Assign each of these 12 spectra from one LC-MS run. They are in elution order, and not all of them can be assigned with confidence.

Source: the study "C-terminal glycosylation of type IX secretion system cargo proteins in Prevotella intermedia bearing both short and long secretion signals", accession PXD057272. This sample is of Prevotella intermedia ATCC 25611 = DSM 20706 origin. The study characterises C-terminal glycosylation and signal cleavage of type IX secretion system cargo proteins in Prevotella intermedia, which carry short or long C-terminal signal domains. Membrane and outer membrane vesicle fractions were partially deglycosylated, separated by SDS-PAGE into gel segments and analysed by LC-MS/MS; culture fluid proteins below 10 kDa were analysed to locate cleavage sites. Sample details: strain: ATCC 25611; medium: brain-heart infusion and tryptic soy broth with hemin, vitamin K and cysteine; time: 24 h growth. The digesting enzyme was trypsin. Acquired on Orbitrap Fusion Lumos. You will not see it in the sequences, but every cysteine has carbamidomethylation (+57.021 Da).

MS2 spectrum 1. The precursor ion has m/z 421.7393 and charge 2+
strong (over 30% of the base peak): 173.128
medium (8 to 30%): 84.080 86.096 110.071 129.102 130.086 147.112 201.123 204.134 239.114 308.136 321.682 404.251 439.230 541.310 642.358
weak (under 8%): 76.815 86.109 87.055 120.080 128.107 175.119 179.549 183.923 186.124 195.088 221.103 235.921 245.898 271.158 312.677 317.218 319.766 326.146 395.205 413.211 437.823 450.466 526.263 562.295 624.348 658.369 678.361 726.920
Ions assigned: nothing assigned
First choice: unassigned

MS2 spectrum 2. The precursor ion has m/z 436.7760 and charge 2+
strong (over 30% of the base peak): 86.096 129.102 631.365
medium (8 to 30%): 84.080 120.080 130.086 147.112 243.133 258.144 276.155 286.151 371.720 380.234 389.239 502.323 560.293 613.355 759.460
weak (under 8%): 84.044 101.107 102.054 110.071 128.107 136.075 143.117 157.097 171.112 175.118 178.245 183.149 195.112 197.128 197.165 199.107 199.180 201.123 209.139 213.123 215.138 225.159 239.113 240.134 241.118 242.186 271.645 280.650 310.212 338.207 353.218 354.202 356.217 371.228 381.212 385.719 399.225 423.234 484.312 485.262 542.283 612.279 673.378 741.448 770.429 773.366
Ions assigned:
* 147.112 = y1+
* 276.155 = y2+
* 389.239 = y3+
* 502.323 = y4+
* 631.365 = y5+
* 759.460 = y6+
* 380.234 = y6++
* 242.186 = b2+
* 371.228 = b3+
* 484.312 = b4+
* 129.102 = y1-H2O+
* 130.086 = y1-NH3+
* 258.144 = y2-H2O+
* 613.355 = y5-H2O+
* 741.448 = y6-H2O+
* 371.720 = y6-NH3++
* 225.159 = b2-NH3+
* 353.218 = b3-H2O+
* 354.202 = b3-NH3+
* 215.138 = internal-EL-CO
* 243.133 = internal-EL
* 338.207 = internal-ELI-H2O
* 356.217 = internal-ELI
* 485.262 = internal-ELIE
* 84.044 = Imm-E-H2O
* 84.080 = Imm-K-NH3
* 86.096 = Imm-L/I
* 101.107 = Imm-K
* 102.054 = Imm-E
First choice: LKELIEK
P(correct): 65%
Next best: LKELLEK (15%); IKEILEK (10%)
Likely also present: TPLHTFR, 2+, precursor 436.24. Ions: y1+ 175.118, b2+ 199.107, y3+ 423.234, y4+ 560.293, y5+ 673.378, y6+ 770.429

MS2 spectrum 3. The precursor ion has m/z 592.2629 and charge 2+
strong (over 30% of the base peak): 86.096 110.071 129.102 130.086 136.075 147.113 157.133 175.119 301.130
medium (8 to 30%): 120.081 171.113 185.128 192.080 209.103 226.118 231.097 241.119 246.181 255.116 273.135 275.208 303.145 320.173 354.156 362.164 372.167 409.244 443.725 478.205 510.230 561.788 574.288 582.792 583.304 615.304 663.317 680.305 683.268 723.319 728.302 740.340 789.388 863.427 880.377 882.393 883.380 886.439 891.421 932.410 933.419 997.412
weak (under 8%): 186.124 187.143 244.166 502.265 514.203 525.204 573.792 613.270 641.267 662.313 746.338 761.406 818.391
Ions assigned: nothing assigned
First choice: unknown

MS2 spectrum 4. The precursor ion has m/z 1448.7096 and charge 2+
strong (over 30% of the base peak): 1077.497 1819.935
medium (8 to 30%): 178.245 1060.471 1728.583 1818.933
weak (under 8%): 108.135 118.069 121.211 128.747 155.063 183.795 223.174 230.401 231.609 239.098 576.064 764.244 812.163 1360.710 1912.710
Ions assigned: nothing assigned
First choice: unidentified

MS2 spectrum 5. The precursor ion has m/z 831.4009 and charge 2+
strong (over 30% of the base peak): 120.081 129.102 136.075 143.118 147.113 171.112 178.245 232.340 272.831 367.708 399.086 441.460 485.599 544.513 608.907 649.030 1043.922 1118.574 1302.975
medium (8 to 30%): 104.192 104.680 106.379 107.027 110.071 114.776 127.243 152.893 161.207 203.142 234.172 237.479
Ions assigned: nothing assigned
First choice: not identified

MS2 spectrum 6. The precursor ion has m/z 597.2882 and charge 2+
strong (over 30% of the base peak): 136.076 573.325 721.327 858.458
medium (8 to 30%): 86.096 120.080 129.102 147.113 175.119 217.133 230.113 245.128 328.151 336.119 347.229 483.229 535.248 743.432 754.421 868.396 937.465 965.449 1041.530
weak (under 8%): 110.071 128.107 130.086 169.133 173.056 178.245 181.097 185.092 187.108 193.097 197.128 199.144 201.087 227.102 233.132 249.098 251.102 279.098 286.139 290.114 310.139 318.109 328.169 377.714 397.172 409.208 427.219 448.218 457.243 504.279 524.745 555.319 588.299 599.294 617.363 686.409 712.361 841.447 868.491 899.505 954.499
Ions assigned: nothing assigned
First choice: unidentified
A peptide near this m/z would explain some peaks: GATPFWSTGDR, 2+, precursor 597.78. Ions: y1+ 175.119, b3+ 230.113, y4+ 448.218, y5+ 535.248, y6+ 721.327, y7+ 868.396, y8+ 965.449

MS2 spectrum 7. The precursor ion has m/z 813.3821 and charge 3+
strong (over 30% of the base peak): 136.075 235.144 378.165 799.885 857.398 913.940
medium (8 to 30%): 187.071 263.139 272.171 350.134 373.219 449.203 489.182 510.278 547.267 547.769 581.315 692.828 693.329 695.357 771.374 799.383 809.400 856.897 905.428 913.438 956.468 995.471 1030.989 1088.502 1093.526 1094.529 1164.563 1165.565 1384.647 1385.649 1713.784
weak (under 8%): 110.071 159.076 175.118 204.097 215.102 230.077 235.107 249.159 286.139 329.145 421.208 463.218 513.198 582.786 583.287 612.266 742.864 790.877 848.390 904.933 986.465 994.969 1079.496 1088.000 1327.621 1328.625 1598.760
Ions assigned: nothing assigned
First choice: unassigned

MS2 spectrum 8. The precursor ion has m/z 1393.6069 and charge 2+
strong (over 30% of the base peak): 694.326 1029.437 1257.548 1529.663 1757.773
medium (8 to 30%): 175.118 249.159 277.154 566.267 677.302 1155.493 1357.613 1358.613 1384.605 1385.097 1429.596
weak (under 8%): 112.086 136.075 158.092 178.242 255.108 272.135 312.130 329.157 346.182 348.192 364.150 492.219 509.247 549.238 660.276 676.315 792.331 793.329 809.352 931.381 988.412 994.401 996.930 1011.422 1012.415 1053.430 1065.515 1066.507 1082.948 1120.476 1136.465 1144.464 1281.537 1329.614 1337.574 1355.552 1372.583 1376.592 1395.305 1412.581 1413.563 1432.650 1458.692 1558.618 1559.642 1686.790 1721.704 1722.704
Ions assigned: nothing assigned
First choice: no confident match

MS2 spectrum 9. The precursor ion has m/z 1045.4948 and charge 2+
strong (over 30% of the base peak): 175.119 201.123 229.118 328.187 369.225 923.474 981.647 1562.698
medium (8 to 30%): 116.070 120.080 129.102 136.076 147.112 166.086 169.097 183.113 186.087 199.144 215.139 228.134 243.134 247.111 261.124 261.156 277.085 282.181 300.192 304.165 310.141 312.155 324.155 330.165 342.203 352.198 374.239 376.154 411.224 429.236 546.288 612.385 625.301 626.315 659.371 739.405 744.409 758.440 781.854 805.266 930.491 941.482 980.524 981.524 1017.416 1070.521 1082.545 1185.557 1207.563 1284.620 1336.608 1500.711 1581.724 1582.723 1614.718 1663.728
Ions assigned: nothing assigned
First choice: no reliable match

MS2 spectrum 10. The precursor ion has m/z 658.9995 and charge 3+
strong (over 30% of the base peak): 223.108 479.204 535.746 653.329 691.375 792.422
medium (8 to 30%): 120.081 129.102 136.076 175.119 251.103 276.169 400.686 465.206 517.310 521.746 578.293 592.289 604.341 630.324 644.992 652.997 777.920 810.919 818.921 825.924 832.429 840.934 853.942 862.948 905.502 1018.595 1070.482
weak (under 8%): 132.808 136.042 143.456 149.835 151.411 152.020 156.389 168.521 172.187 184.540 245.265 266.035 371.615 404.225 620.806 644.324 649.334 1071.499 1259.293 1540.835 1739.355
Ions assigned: nothing assigned
First choice: no confident match

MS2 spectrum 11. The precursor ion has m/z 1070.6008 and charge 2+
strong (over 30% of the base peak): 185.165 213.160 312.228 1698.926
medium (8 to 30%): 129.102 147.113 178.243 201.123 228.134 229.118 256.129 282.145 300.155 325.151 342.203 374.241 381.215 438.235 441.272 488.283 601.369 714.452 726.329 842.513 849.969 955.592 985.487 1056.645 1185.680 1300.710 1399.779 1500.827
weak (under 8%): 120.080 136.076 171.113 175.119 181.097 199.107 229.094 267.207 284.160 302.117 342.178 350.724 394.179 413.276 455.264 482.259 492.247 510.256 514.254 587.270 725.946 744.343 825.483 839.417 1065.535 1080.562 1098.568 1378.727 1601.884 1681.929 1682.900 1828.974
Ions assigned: nothing assigned
First choice: unidentified
A peptide near this m/z would explain some peaks: VLVEPTTVDETLQILNNIK, 2+, precursor 1070.10. Ions: y1+ 147.113, b2+ 213.160, b3+ 312.228, y3+ 374.241, b4+ 441.272, y4+ 488.283, y5+ 601.369, y6+ 714.452, y7+ 842.513, y8+ 955.592, y9+ 1056.645, y10+ 1185.680, y11+ 1300.710, y12+ 1399.779, y13+ 1500.827, y14+ 1601.884, y15+ 1698.926

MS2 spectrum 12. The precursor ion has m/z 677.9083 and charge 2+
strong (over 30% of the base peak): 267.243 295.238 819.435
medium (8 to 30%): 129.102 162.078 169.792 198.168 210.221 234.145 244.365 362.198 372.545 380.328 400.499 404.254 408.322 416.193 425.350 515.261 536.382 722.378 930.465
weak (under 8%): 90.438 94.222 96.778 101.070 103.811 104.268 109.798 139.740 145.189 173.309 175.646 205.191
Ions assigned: nothing assigned
First choice: no reliable match